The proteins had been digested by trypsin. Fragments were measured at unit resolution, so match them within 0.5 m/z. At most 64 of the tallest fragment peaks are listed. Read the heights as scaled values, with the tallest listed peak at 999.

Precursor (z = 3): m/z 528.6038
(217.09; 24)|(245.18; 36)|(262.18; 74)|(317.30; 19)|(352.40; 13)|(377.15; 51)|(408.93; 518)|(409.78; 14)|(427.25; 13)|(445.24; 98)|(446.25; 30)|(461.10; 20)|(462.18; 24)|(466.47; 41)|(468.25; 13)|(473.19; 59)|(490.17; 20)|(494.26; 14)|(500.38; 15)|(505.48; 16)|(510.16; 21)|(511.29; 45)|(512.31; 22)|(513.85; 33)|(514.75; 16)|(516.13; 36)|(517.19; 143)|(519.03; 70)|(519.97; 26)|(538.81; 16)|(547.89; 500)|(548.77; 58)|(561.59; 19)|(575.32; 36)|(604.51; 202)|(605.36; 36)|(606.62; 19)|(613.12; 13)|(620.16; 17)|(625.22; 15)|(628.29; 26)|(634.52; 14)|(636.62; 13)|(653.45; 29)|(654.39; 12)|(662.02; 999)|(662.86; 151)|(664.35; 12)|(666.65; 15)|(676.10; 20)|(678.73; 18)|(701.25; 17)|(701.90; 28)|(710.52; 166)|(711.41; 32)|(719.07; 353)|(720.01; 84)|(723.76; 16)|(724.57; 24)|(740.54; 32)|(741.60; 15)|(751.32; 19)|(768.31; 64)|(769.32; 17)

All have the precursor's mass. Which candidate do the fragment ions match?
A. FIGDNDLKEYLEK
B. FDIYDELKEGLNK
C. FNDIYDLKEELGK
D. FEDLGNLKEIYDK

Candidate C: FNDIYDLKEELGK. A count of matched b and y ions gives 6 for A, 7 for B, 17 for C and 7 for D.

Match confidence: 0.99
Peaks accounted for: y5 (575.32) | y7(2+) (408.93) | y8(2+) (466.47) | y9(2+) (547.89) | y10(2+) (604.51) | y11(2+) (662.02) | y12(2+) (719.07) | b2 (262.18) | b3 (377.15) | b6 (768.31) | b2-NH3 (245.18) | b4-NH3 (473.19) | b12-H2O(2+) or y12-NH3(2+) (710.52) | b6 13C (769.32)